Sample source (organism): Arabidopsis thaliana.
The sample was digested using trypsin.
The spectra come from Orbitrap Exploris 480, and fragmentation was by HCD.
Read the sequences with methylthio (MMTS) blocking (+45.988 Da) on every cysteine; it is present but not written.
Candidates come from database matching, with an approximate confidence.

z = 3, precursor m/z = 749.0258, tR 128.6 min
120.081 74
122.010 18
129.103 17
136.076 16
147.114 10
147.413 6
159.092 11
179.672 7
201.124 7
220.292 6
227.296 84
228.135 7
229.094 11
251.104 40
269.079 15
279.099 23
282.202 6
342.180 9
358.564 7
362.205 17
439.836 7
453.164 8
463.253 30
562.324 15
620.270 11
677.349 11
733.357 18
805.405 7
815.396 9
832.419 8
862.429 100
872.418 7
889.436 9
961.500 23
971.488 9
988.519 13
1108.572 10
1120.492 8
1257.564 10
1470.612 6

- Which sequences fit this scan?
  DYLNNIVGVCFVGQDVTSQK (99%)

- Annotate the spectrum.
  m/z 120.081: imm(F)
m/z 129.103: y1-H2O
m/z 136.076: imm(Y)
m/z 147.114: y1
m/z 201.124: internal-VT
m/z 228.135: internal-LN
m/z 229.094: internal-NN
m/z 251.104: a2
m/z 279.099: b2
m/z 342.180: internal-LNN
m/z 362.205: y3
m/z 453.164: internal-GVCF
m/z 463.253: y4
m/z 562.324: y5
m/z 620.270: b5
m/z 677.349: y6
m/z 733.357: b6
m/z 805.405: y7
m/z 815.396: b7-NH3
m/z 832.419: b7
m/z 862.429: y8
m/z 872.418: b8-NH3
m/z 889.436: b8
m/z 961.500: y9
m/z 971.488: b9-NH3
m/z 988.519: b9
m/z 1108.572: y10
m/z 1120.492: b10-NH3
m/z 1257.564: y11